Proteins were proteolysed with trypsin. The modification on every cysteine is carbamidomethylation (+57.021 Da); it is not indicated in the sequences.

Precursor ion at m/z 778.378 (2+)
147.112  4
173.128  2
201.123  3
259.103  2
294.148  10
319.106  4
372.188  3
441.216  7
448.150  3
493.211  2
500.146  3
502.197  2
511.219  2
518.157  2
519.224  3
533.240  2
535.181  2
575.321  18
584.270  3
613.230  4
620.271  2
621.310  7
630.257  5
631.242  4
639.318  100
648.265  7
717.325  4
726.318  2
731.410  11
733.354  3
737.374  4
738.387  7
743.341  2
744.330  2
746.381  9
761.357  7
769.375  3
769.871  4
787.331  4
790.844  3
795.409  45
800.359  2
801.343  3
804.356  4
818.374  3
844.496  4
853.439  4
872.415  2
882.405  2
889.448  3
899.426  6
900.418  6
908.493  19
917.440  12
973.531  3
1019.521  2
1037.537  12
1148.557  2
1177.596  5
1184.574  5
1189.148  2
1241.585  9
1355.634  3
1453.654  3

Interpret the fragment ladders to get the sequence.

The precursor, m/z 778.378 with charge state 2+, has neutral mass 1554.741 Da.

The y series is read from the C-terminus and starts from water plus a proton (19.018):
y1 147.112: +128.094 = K
y2 294.148: +147.036 = M(+15.99)
y3 441.216: +147.068 = F
y5 639.318: +198.102 = maybe P + T; order not shown
y6 738.387: +99.069 = V
y7 795.409: +57.022 = G
y8 908.493: +113.084 = L/I
y9 1037.537: +129.044 = E
y10 1184.574: +147.037 = M(+15.99)
y11 1241.585: +57.011 = G
y12 1355.634: +114.049 = N
Beyond the last y ion, up to the whole peptide (MH+): 200.11 = maybe L/I + S, or T + V; order not shown

b series, reading in from the N-terminus, initial value a proton (1.007):
b2 201.123: +200.116 = maybe L/I + S, or T + V; order not shown
b4 372.188: +171.065 = maybe G + N; order not shown
b5 519.224: +147.036 = M(+15.99)
b6 648.265: +129.041 = E
b7 761.357: +113.092 = L/I
b8 818.374: +57.017 = G
b9 917.440: +99.066 = V

That gives (200.116 Da)NGM[+15.9949]ELGV(198.102 Da)FM[+15.9949]K; these steps do not settle the rest. Leu and Ile weigh the same, so both are written L.

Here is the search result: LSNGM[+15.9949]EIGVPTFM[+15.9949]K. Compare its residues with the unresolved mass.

200.116: LS, 200.116 by calculation
198.102: PT, 198.100 by calculation
Peptide mass: 1554.742 Da (calculated).

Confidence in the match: 0.99
Peaks accounted for:
y1+	147.112
y2+	294.148
y3+	441.216
y5+	639.318
y6+	738.387
y7+	795.409
y8+	908.493
y9+	1037.537
y10+	1184.574
y11+	1241.585
y12+	1355.634
b2+	201.123
b4+	372.188
b5+	519.224
b6+	648.265
b7+	761.357
b8+	818.374
b9+	917.440
y5-CH4SO+	575.321
y7-CH4SO+	731.410
y8-CH4SO+	844.496
y9-CH4SO+	973.531
y9-H2O+	1019.521
y10-NH3++	584.270
y11-CH4SO+	1177.596
b5-NH3+	502.197
b6-H2O+	630.257
b6-NH3+	631.242
b7-H2O+	743.341
b7-NH3+	744.330
b8-H2O+	800.359
b8-NH3+	801.343
b9-CH4SO+	853.439
b9-H2O+	899.426
b9-NH3+	900.418
a2+	173.128
a6+	620.271
a7+	733.354
a9+	889.448
parent-CH4SO++	746.381
parent-H2O++	769.375
parent-NH3++	769.871
internal SNG	259.103
internal NGM[+15.9949]	319.106
internal NGM[+15.9949]E	448.150
internal PTFM[+15.9949]	493.211